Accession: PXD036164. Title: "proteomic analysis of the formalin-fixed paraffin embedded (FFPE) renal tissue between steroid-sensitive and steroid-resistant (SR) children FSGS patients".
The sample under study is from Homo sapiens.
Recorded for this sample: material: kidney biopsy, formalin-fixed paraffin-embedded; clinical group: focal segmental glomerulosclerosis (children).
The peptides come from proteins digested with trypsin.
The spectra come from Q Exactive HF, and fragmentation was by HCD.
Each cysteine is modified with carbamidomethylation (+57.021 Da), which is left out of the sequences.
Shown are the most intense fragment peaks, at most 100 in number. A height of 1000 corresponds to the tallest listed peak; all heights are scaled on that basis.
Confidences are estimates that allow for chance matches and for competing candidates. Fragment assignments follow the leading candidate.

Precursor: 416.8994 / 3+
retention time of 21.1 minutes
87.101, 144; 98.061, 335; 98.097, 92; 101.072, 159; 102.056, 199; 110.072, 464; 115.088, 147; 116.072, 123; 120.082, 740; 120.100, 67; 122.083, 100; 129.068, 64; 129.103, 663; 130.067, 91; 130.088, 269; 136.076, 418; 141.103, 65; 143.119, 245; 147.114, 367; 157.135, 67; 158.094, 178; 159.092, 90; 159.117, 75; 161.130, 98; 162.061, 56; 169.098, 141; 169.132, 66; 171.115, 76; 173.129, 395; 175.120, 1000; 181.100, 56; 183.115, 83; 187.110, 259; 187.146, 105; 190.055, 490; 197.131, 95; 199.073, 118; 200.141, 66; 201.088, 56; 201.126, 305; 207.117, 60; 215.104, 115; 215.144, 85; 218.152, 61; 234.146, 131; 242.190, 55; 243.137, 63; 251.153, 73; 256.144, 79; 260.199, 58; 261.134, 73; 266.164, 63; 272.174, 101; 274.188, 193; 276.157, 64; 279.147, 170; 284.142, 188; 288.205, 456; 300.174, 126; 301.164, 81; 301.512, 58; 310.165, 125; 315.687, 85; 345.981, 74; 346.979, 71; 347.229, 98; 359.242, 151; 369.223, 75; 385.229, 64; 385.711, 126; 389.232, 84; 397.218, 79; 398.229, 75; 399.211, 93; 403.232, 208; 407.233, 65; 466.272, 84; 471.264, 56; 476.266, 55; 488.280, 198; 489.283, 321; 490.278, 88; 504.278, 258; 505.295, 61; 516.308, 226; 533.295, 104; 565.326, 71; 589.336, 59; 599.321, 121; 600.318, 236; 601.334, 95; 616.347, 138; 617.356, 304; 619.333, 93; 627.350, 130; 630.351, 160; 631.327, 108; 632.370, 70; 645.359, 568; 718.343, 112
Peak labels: 110.072 imm. H, 129.103 y_1-H2O, 130.088 y_1-NH3, 147.114 y_1, 159.092 imm. W, 234.146 y_2, 251.153 a_2, 261.134 b_2-H2O, 279.147 b_2, 301.164 b_5-H2O++, 310.165 b_5++, 315.687 y_5++, 347.229 y_3, 389.232 b_3-H2O, 619.333 b_5
Ranked matches:
#1 [Formyl]-IHKPDPWLSK (very low, 30%)
Neutral mass: 1247.676 Da